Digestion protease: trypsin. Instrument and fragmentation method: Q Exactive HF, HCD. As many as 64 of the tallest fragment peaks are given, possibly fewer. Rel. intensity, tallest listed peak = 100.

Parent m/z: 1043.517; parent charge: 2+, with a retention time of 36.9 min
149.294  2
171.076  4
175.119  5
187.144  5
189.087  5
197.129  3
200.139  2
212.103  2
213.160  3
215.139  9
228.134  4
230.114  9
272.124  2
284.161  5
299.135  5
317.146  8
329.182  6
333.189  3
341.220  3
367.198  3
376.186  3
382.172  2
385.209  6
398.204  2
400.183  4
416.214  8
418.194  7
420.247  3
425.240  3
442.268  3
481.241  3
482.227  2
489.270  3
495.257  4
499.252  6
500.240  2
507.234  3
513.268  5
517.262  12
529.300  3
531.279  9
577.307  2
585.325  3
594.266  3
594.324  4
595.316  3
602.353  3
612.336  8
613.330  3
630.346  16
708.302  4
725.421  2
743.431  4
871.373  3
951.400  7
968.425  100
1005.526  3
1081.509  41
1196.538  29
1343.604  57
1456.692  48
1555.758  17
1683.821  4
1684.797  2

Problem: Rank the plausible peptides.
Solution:
#1 ITSTQVIFDIPYNSC[Propionamide]GTR, 90%

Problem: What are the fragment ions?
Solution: internal TS-18 171.08 | y(1) 175.12 | a(2) 187.14 | internal TS 189.09 | b(2)-18 197.13 | internal QV-28 200.14 | internal TQ-18 212.10 | internal VI 213.16 | b(2) 215.14 | internal QV 228.13 | internal TQ 230.11 | b(3)-18 284.16 | internal STQ-18 299.14 | internal STQ 317.15 | internal TQV 329.18 | y(3) 333.19 | internal QVI 341.22 | internal IFD 376.19 | b(4)-18 385.21 | internal STQV 416.21 | internal TSTQ 418.19 | internal TQVI 442.27 | internal IFDI 489.27 | y(4) 507.23 | b(5)-18 513.27 | b(5) 531.28 | y(5) 594.27 | a(6) 602.35 | b(6)-18 612.34 | b(6) 630.35 | b(7)-18 725.42 | b(7) 743.43 | y(7) 871.37 | y(8)-17 951.40 | y(8) 968.43 | b(9) 1005.53 | y(9) 1081.51 | y(10) 1196.54 | y(11) 1343.60 | y(12) 1456.69 | y(13) 1555.76 | y(14) 1683.82

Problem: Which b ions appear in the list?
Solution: b2, b5, b6, b7 and b9.

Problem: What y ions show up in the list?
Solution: y1, y3, y4, y5, y7, y8, y9, y10, y11, y12, y13 and y14.